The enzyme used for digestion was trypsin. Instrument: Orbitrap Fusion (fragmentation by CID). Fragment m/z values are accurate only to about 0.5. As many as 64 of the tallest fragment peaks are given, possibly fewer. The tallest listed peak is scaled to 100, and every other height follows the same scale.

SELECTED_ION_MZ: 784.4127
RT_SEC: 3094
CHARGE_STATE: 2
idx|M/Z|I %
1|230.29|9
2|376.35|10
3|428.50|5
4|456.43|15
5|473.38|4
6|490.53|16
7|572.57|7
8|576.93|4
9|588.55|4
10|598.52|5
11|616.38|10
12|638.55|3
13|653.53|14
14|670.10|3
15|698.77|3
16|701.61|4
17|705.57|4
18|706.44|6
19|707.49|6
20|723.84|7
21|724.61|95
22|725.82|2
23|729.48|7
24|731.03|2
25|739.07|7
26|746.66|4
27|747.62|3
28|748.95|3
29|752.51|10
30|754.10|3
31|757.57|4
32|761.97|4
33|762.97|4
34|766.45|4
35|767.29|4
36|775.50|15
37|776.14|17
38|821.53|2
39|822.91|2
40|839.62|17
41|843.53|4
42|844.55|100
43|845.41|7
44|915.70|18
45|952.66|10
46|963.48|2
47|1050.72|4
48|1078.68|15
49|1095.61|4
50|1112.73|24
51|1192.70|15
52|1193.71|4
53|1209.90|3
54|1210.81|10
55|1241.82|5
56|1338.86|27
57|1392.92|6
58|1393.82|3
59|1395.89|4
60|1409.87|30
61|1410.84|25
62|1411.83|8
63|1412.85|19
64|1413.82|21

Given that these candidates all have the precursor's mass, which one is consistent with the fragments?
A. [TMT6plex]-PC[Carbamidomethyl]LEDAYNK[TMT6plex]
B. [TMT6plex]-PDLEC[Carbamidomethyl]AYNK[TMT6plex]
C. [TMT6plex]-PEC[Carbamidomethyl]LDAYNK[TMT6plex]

Pick C, [TMT6plex]-PEC[Carbamidomethyl]LDAYNK[TMT6plex]. Matched fragment ions of the b and y series: 11 for A, 9 for B and 15 for C.

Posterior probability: 99%
Fragment assignments: 844.55: b5 | 724.61: y4 | 1112.73: y7 | 915.70: b6 | 839.62: y5 | 490.53: y2 | 1078.68: b7 | 456.43: b2 | 775.50: prec-H2O^2+ | 1192.70: b8 | 653.53: y3 | 376.35: y1 | 616.38: b3 | 952.66: y6 | 845.41: b5 M+1 | 729.48: b4 | 707.49: y4-NH3 | 598.52: b3-H2O | 1241.82: y8 | 428.50: a2 | 1095.61: y7-NH3 | 588.55: a3 | 473.38: y2-NH3 | 701.61: a4 | 1193.71: b8 M+1 | 1050.72: a7 | 821.53: y5-H2O